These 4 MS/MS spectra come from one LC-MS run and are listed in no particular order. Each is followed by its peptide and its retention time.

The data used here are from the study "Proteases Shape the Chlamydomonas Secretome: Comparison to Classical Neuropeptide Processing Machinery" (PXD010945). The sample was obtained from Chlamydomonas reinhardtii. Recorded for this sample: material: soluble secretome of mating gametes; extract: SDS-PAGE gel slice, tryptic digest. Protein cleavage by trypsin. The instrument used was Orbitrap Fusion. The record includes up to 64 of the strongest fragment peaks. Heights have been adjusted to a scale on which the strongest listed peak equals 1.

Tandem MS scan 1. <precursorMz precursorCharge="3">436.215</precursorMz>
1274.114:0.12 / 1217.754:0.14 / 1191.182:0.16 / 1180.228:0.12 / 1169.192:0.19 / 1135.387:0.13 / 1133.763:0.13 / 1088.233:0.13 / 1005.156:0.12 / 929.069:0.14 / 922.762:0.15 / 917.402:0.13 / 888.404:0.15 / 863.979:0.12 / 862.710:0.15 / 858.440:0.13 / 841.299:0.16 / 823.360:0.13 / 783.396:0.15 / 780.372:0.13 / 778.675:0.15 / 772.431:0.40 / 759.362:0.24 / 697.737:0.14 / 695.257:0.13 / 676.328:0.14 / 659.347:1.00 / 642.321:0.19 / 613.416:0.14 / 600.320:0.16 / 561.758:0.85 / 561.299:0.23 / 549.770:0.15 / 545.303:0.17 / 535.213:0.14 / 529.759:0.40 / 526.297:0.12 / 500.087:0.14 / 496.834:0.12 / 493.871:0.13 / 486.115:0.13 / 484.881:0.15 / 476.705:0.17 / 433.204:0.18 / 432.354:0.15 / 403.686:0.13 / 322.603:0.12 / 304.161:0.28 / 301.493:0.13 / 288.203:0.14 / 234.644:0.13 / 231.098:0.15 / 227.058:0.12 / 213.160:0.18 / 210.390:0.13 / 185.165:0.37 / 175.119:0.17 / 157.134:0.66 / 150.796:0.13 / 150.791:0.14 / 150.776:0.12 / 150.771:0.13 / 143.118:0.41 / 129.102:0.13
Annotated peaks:
- y1, 175.119
- y2, 304.161
- y3, 433.204
- y4, 561.299
- y5, 676.328
- y6, 823.360
- y7^2+, 476.705
- y9^2+, 561.758
- y6-CH4SO, 759.362
- y7-CH4SO, 888.404
- y9-CH4SO^2+, 529.759
- a2, 157.134
Plausible peptides:
#1 ALGLEM[+15.9949]DKEER [near certain]
RT: 36.3 min

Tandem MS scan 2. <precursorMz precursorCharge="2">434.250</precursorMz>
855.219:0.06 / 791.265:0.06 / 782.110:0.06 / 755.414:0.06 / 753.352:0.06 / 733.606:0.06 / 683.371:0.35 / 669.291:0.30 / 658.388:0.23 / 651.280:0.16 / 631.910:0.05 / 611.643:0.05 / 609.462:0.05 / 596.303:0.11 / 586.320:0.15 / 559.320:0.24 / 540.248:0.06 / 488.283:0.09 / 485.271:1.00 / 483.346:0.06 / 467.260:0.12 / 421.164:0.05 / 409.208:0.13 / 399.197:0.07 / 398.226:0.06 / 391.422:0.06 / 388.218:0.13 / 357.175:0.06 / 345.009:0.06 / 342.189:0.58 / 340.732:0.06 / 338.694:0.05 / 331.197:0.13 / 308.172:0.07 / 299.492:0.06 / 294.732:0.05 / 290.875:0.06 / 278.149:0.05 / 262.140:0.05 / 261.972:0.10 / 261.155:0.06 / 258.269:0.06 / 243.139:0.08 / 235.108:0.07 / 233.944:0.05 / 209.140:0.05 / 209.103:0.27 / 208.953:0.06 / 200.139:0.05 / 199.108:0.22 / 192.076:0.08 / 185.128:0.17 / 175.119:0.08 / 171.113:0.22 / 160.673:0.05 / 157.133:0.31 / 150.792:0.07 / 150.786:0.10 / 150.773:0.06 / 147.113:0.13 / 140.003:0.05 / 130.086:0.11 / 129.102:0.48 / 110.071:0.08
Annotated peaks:
- y1, 147.113
- y3, 331.197
- y4, 388.218
- y5, 485.271
- y5^2+, 243.139
- y6, 586.320
- y7, 683.371
- y7^2+, 342.189
- b2, 185.128
- y1-H2O, 129.102
- y1-NH3, 130.086
- y5-H2O, 467.260
- a2, 157.133
Plausible peptides:
#1 LAPTPGPSK [near certain]
RT: 22.9 min

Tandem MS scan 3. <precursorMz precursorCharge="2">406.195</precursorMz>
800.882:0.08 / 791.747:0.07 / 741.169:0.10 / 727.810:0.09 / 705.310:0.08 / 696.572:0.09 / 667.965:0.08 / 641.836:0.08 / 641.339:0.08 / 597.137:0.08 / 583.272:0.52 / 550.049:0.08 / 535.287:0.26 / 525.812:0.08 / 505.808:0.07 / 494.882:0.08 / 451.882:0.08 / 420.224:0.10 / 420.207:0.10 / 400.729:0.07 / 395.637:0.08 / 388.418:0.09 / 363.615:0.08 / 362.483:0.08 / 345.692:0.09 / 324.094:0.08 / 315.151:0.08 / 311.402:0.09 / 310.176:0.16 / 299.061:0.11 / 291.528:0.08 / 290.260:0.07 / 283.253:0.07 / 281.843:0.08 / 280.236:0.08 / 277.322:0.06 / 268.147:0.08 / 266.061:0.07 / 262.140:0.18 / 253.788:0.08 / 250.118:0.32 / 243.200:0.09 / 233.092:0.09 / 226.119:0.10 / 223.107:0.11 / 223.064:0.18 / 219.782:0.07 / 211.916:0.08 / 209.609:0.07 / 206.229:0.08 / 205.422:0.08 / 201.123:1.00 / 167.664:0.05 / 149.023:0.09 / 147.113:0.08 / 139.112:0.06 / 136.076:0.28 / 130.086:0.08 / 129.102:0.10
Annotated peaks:
- y1, 147.113
- y2, 262.140
- y4, 420.207
- y5, 583.272
- y1-H2O, 129.102
- y1-NH3, 130.086
- a2, 201.123
- immonium Y, 136.076
Plausible peptides:
#1 DIYSADK [very likely]
RT: 25.8 min

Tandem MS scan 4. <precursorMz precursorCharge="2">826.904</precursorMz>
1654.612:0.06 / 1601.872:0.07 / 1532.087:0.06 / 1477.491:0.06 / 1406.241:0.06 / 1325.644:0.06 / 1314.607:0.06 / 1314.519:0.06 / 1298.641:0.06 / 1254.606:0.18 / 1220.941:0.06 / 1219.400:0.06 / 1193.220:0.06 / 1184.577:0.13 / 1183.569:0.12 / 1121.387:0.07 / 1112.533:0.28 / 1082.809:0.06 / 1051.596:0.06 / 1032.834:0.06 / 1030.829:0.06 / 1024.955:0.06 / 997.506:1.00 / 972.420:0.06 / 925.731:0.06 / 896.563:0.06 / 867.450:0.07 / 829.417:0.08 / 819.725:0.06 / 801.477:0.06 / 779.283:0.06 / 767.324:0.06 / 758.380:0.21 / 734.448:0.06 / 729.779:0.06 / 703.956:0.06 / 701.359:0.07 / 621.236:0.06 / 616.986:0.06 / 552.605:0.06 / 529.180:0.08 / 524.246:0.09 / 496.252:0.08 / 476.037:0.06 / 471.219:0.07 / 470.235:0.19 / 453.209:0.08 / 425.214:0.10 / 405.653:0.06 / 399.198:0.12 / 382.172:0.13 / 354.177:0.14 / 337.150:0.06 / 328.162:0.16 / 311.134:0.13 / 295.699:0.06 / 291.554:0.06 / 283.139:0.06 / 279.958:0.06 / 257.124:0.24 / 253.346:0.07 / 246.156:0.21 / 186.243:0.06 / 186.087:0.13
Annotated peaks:
- y2, 246.156
- y7, 701.359
- y8, 758.380
- y9, 829.417
- y11, 997.506
- y12, 1112.533
- y13, 1183.569
- y14, 1254.606
- y15, 1325.644
- b2, 186.087
- b3, 257.124
- b4, 328.162
- b5, 399.198
- b6, 470.235
- b4-NH3, 311.134
- b5-NH3, 382.172
- b6-NH3, 453.209
- b7-NH3, 524.246
- y13 13C, 1184.577
Plausible peptides:
#1 ANAAAAADPAAGPTAADAR [near certain]
RT: 39.0 min